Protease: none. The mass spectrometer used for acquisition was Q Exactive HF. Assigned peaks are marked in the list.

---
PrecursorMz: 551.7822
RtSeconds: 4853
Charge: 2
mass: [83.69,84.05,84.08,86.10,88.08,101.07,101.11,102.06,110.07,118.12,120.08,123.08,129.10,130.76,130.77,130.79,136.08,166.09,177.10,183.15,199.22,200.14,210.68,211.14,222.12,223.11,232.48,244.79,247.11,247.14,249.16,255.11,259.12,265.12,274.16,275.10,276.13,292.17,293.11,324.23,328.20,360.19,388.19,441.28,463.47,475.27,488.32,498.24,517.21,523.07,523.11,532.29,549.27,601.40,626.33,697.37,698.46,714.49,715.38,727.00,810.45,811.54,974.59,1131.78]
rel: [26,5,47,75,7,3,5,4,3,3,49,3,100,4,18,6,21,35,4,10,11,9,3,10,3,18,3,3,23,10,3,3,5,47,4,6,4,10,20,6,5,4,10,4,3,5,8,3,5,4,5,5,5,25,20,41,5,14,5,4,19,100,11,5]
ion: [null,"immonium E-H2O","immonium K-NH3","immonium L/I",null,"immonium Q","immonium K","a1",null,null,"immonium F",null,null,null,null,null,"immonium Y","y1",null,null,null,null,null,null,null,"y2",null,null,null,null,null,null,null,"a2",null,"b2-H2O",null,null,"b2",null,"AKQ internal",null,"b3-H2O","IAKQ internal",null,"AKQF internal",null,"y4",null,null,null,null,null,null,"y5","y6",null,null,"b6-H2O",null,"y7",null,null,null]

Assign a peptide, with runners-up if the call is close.
EYIAKQFGF
Chance of being right: 0.99

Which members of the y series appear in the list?
y1, y2, y4, y5, y6 and y7.

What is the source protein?
Inositol 1,4,5-trisphosphate-gated calcium channel ITPR1 (ITPR1, Q14643), residues 572 to 580.

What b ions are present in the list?
b2.

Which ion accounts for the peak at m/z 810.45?
For m/z 810.45, the assignment is y7: the last 7 residues (IAKQFGF), charge 1+.